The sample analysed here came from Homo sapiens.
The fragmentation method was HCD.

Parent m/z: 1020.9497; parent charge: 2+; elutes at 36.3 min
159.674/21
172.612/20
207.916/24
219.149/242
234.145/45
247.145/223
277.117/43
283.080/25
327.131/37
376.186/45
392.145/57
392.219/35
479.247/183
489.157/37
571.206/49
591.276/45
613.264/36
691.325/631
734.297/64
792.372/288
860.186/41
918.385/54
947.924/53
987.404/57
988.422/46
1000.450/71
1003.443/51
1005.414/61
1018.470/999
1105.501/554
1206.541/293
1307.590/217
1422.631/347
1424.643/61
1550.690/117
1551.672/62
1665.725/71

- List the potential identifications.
  VFEDGADTTSPETPDSSASK, 99%

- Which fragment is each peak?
  219.15 (a_2), 234.15 (y_2), 247.15 (b_2), 277.12 (internal FE), 376.19 (b_3), 392.15 (internal FED), 392.22 (y_4), 479.25 (y_5), 691.33 (y_7), 734.30 (b_7), 792.37 (y_8), 918.39 (b_9-H2O), 1000.45 (y_10-H2O), 1005.41 (b_10-H2O), 1018.47 (y_10), 1105.50 (y_11), 1206.54 (y_12), 1307.59 (y_13), 1422.63 (y_14), 1550.69 (y_16), 1665.73 (y_17)

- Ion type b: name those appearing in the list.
  b2, b3 and b7.

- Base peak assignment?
  The signal at m/z 1018.470 is annotated y_10: the last 10 residues (PETPDSSASK), charge 1+.